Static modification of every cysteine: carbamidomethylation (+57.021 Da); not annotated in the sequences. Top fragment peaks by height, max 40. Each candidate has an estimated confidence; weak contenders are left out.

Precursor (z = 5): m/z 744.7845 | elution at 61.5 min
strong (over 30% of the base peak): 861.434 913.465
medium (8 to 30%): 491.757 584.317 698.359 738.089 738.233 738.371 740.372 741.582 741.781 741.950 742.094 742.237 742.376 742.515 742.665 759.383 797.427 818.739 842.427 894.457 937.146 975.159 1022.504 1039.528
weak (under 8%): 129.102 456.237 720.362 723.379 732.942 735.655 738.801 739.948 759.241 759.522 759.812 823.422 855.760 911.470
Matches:
- DRGVGVNVNAGVGGGGWGEEEERKPRPIGTERAWK, 90%
Precursor mass error: +5.0 ppm | Intensity explained: 61% | Source protein: Ankyrin repeat domain-containing protein 17 isoform X1 (LOC113496677, A0A7E5VUF2) | Position in protein: 2451-2485 | Precursor neutral mass: 3718.886 Da | Cleavage: one end was not made by the enzyme | Residues whose order the peaks leave open: D1-V6, G15-W17, G18-K35
Fragment annotation: y18+++ (723.38), y21+++ (823.42), y22+++ (842.43), y23+++ (861.43), y24+++ (894.46), y25+++ (913.47), y26+++ (937.15), y27+++ (975.16), b6 (584.32), b7 (698.36), b8 (797.43), b9 (911.47), b9++ (456.24), b10++ (491.76), b11 (1039.53), y1-H2O (129.10), b11-NH3 (1022.50)

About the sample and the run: The material is from Trichoplusia ni. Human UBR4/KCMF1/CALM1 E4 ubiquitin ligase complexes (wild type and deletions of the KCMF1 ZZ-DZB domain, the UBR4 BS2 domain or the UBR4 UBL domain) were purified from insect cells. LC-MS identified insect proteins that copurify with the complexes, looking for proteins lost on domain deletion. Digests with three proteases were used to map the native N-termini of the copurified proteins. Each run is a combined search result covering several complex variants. Digestion enzyme: Asp-N. Instrument: Orbitrap Exploris 480; fragmentation: HCD.